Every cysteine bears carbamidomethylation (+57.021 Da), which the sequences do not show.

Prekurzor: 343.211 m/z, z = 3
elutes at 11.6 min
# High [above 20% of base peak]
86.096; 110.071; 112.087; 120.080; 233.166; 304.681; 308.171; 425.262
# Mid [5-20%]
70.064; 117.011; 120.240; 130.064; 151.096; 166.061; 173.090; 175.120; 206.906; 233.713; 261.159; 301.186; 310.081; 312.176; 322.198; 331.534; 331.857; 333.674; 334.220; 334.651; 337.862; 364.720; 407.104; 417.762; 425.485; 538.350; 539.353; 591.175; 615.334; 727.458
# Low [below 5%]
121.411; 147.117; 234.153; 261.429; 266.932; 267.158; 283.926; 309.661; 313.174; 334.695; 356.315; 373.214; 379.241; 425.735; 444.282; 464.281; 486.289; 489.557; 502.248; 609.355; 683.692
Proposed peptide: TAKLAKNPGK [0.45]; else none of these [0.55]
Labelled peaks: b2 = 173.090; b3 = 301.186; b3²⁺ = 151.096; b7 = 727.458; b5-H2O²⁺ = 234.153; immonium P = 70.064; immonium L/I = 86.096

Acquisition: Protease used: trypsin. The data were collected using CID fragmentation.